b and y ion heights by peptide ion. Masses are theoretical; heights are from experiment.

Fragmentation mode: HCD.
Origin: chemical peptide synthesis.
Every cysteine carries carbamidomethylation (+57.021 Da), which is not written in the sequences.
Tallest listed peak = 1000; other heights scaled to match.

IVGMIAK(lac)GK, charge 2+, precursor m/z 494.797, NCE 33
147.113; 91 y1
204.134; 104 y2
213.160; 242 b2
270.181; 161 b3
401.222; 32 b4
404.250; 305 y3
475.287; 344 y4
588.372; 210 y5
719.412; 60 y6
776.433; 1000 y7
875.502; 167 y8

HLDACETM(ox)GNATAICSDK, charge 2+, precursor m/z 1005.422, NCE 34
147.113; 375 y1
251.150; 1000 b2
349.172; 760 y3
366.177; 391 b3
437.214; 518 b4

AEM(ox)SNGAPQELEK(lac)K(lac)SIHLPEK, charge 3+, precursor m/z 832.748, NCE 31
147.113; 301 y1
187.108; 64 y3(2+)
201.087; 605 b2
276.155; 97 y2
312.179; 12 y5(2+)
348.122; 209 b3
368.721; 52 y6(2+)
373.208; 991 y3
412.237; 76 y7(2+)
435.154; 39 b4
486.292; 268 y4
549.197; 8 b5
612.353; 142 y9(2+)
623.351; 249 y5
677.256; 48 b7
733.417; 24 y11(2+)
736.435; 62 y6
737.330; 11 b13(2+)
774.309; 24 b8
797.938; 21 y12(2+)
861.967; 5 y13(2+)
910.494; 1000 y14(2+)
937.446; 82 b16(2+)
946.012; 197 y15(2+)
974.523; 314 y16(2+)
1023.583; 124 y8
1031.544; 50 y17(2+)
1075.060; 201 y18(2+)
1148.578; 59 y19(2+)
1223.699; 184 y9
1352.742; 78 y10
1465.826; 41 y11
1594.869; 46 y12
1722.927; 7 y13
1819.980; 62 y14

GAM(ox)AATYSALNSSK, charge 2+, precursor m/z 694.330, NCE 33
129.066; 42 b2
147.113; 107 y1
234.145; 119 y2
276.101; 707 b3
321.177; 203 y3
347.138; 363 b4
418.175; 126 b5
435.220; 459 y4
435.222; 459 y8(2+)
519.223; 58 b6
548.304; 216 y5
619.341; 249 y6
706.373; 477 y7
869.436; 583 y8
953.440; 62 b10
970.484; 1000 y9
1041.521; 607 y10
1112.558; 424 y11

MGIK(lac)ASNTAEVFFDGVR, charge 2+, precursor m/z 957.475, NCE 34
175.119; 382 y1
189.069; 179 b2
274.187; 26 y2
302.153; 93 b3
331.209; 1000 y3
446.236; 78 y4
502.269; 119 b4
573.307; 40 b5
593.304; 143 y5
740.373; 250 y6
839.441; 182 y7
968.484; 213 y8
1039.521; 378 y9
1140.568; 305 y10
1254.611; 254 y11
1341.643; 793 y12
1412.680; 811 y13
1612.797; 117 y14
1782.902; 42 y16

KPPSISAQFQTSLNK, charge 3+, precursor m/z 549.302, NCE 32
131.081; 158 y2(2+)
147.113; 453 y1
226.155; 174 b2
261.156; 497 y2
281.663; 24 y5(2+)
305.682; 205 b6(2+)
341.200; 145 b7(2+)
345.693; 42 y6(2+)
374.240; 271 y3
405.229; 186 b8(2+)
410.240; 205 b4
419.227; 52 y7(2+)
461.272; 462 y4
478.764; 39 b9(2+)
483.256; 42 y8(2+)
518.775; 5 y9(2+)
523.324; 369 b5
542.793; 8 b10(2+)
562.320; 1000 y5
610.356; 533 b6
681.393; 702 b7
690.378; 629 y6
693.375; 45 b13(2+)
759.402; 57 y14(2+)
809.452; 953 b8
837.446; 846 y7
956.520; 178 b9
965.505; 125 y8
1036.542; 16 y9
1084.579; 52 b10
1123.574; 7 y10

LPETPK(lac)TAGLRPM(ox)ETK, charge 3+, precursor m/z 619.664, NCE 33
147.113; 163 y1
211.144; 158 b2
248.160; 238 y2
340.187; 72 b3
377.203; 12 y3
441.234; 64 b4
474.253; 17 y8(2+)
509.771; 18 y9(2+)
538.287; 12 b5
560.295; 43 y10(2+)
618.851; 49 b11(2+)
621.291; 61 y5
660.353; 94 y11(2+)
708.879; 1000 y12(2+)
738.403; 20 b6
759.403; 597 y13(2+)
777.392; 49 y6
805.416; 18 b14(2+)
823.925; 210 y14(2+)
872.451; 141 y15(2+)
910.488; 19 b8
947.498; 94 y8
1018.535; 103 y9
1119.583; 182 y10
1319.699; 34 y11
1416.752; 97 y12

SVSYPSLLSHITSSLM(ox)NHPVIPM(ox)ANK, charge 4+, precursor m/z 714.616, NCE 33
147.113; 234 y1
187.108; 1000 b2
261.156; 175 y2
274.140; 446 b3
332.193; 93 y3
437.203; 87 b4
576.281; 643 y5
642.315; 76 y11(2+)
807.087; 827 y22(3+)
836.413; 126 y15(2+)
861.442; 145 y23(3+)
885.486; 673 y8
890.452; 117 y24(3+)
892.955; 151 y16(2+)
923.475; 88 y25(3+)
961.485; 97 y17(2+)
1005.001; 247 y18(2+)

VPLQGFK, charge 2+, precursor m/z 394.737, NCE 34
147.113; 870 y1
197.128; 713 b2
351.203; 1000 y3
495.293; 902 b5

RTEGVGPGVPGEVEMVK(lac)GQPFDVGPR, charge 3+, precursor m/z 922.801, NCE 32
165.100; 9 y3(2+)
175.119; 288 y1
272.172; 195 y2
329.193; 347 y3
394.208; 133 y7(2+)
428.262; 218 y4
458.238; 27 y8(2+)
475.756; 37 b10(2+)
504.267; 12 b11(2+)
543.289; 151 y5
600.310; 114 b6
682.844; 96 b14(2+)
690.357; 25 y6
748.364; 65 b15(2+)
754.384; 110 b8
766.382; 34 y13(2+)
787.410; 585 y7
853.453; 1000 b9
880.438; 63 y15(2+)
915.468; 69 y8
926.467; 19 b18(2+)
957.475; 15 y17(2+)
972.490; 617 y9
990.496; 88 b19(2+)
1007.527; 13 b11
1162.091; 115 y22(2+)
1172.606; 220 y10
1190.602; 12 y23(2+)
1219.605; 9 b23(2+)
1235.638; 25 b13
1271.674; 10 y11
1364.680; 130 b14
1495.721; 38 b15
1594.789; 73 b16

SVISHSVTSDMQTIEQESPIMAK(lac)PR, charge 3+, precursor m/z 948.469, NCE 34
175.119; 713 y1
187.108; 442 b2
272.172; 371 y2
300.192; 392 b3
306.161; 158 b6(2+)
472.288; 144 y3
543.325; 290 y4
611.315; 207 b6
674.365; 321 y5
710.383; 161 b7
787.449; 112 y6
884.502; 1000 y7
971.534; 566 y8
1013.490; 325 b10
1100.577; 454 y9
1144.530; 193 b11
1228.635; 315 y10
1272.589; 149 b12
1357.678; 417 y11
1373.637; 126 b13
1486.721; 125 b14

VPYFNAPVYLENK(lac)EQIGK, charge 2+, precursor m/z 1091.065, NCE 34
147.113; 414 y1
197.128; 1000 b2
204.134; 381 y2
317.218; 286 y3
360.192; 607 b3
445.277; 255 y4
507.260; 212 b4
574.320; 293 y5
621.303; 217 b5
692.340; 304 b6
774.436; 161 y6
888.461; 331 b8
888.479; 331 y7
1017.521; 251 y8
1130.605; 103 y9
1293.651; 284 b11
1293.668; 284 y10
1489.790; 554 y12
1674.870; 106 y14
1736.853; 219 b14